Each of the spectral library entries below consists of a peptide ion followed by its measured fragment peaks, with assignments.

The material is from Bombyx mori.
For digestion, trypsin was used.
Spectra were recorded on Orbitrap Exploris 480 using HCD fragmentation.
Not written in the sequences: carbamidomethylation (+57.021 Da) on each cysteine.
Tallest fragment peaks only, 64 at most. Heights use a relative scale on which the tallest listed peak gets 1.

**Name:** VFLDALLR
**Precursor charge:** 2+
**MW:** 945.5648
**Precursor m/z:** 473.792
mass	Relative	annotation
104.054	0.07
110.072	0.03
112.088	0.01	Imm-R-NH3
116.071	0.01
120.082	0.62	Imm-F
128.108	0.01
129.103	0.02
130.066	0.02
136.077	1.00
147.114	0.02
158.093	0.04	y1-NH3+
159.094	0.01
175.120	0.27	y1+
183.150	0.04
186.125	0.03
201.125	0.01
211.146	0.07
214.120	0.05
219.115	0.04
219.151	0.38	a2+
228.296	0.01
229.119	0.02
231.116	0.02
233.166	0.06
235.146	0.52
246.092	0.08
247.146	0.14	b2+
250.121	0.02
257.163	0.05
261.161	0.01
263.141	0.12
267.118	0.05
271.179	0.04	y2-NH3+
274.190	0.03
278.116	0.02
288.206	0.02	y2+
295.114	0.01
300.158	0.05	int. LDA
310.214	0.04
361.192	0.02
376.189	0.01	int. FLD
377.185	0.01
385.249	0.01
401.289	0.02	y3+
409.157	0.07
411.158	0.01
413.242	0.03	int. LDAL
420.227	0.03
437.254	0.05
534.273	0.03
535.273	0.04
551.297	0.18
552.300	0.21
563.269	0.01
587.355	0.29	y5+
665.309	0.02
666.316	0.04
682.338	0.32
683.341	0.76
700.440	0.51	y6+
829.372	0.02
845.405	0.05
846.406	0.43
847.516	0.10	y7+
Posterior probability: 0.99

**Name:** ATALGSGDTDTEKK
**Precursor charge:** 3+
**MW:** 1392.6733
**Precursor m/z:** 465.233
mass	Relative	annotation
145.062	0.18	int. GS
145.098	1.00	a2+
147.114	0.46	y1+
155.083	0.87	b2-H2O+
157.135	0.99	int. AL-CO
171.115	0.18	int. LG
173.093	0.64	b2+
175.092	0.07
175.120	0.25
181.098	0.10
184.073	0.10
185.130	0.38	int. AL
185.166	0.06
189.089	0.06
197.130	0.28
223.109	0.07
226.120	0.59	b3-H2O+
230.078	0.09
233.134	0.14
240.136	0.17	int. EK-H2O
242.152	0.10	int. ALG
244.130	0.06	b3+
251.152	0.07
253.090	0.32
258.148	0.10	int. EK
261.128	0.10
275.209	0.30	y2+
310.178	0.09
317.109	0.09	int. GSGD
326.174	0.06
361.026	0.08
362.029	0.11
404.255	0.10	y3+
421.211	0.08
432.089	0.12
440.219	0.12
447.217	0.13	y8++
456.234	0.07
481.727	0.06	y9-H2O++
490.732	0.11	y9++
505.301	0.27	y4+
510.236	0.09	y10-H2O++
519.244	0.32	y10++
538.290	0.09
566.780	0.05	y11-H2O++
571.259	0.08
575.789	0.09	y11++
588.288	0.06
620.328	0.19	y5+
625.326	0.11
677.313	0.07
694.329	0.05
721.378	0.36	y6+
728.432	0.06
745.275	0.06
763.286	0.05
791.393	0.07
836.407	0.14	y7+
875.419	0.08	y8-H2O+
893.427	0.42	y8+
980.458	0.22	y9+
1019.472	0.11	y10-H2O+
1037.483	0.82	y10+
1150.555	0.07
Posterior probability: 0.99

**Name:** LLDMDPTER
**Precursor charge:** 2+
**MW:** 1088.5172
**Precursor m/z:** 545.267
mass	Relative	annotation
115.088	0.01
120.082	0.10
121.066	0.01
129.103	0.06
130.088	0.04
131.083	0.03
136.077	0.14
147.114	0.07
155.083	0.02
158.094	0.02	y1-NH3+
159.092	0.02
160.077	0.02
169.099	0.03
169.135	0.14
171.078	0.01
175.120	0.18	y1+
176.108	0.07
178.068	0.01
178.087	0.18
197.129	0.07
199.182	0.58	a2+
201.125	0.05	int. LD-CO
219.081	0.03	int. DM-CO
221.129	0.04
226.157	0.02
227.177	0.11	b2+
228.297	0.01
229.120	0.04	int. LD
244.167	0.11
247.077	0.02	int. DM
269.127	0.02
289.166	0.03
304.166	0.01	y2+
328.161	0.02
341.153	0.05
342.205	0.10	b3+
362.108	0.02
458.242	0.04
467.230	0.02
475.190	0.02	int. LDMD
484.253	0.04	y4-H2O+
485.241	0.09	y4-NH3+
488.323	0.02
502.266	1.00	y4+
532.252	0.03
565.351	0.01
592.318	0.02
600.273	0.01	y5-NH3+
601.408	0.02
617.295	0.08	y5+
645.337	0.14
646.330	0.05
657.360	0.04
721.361	0.02
744.401	0.05
748.335	0.17	y6+
798.400	0.01
820.428	0.02
841.458	0.07
846.344	0.02	y7-NH3+
863.363	0.48	y7+
863.574	0.02
884.414	0.01
976.450	0.09	y8+
Posterior probability: 0.99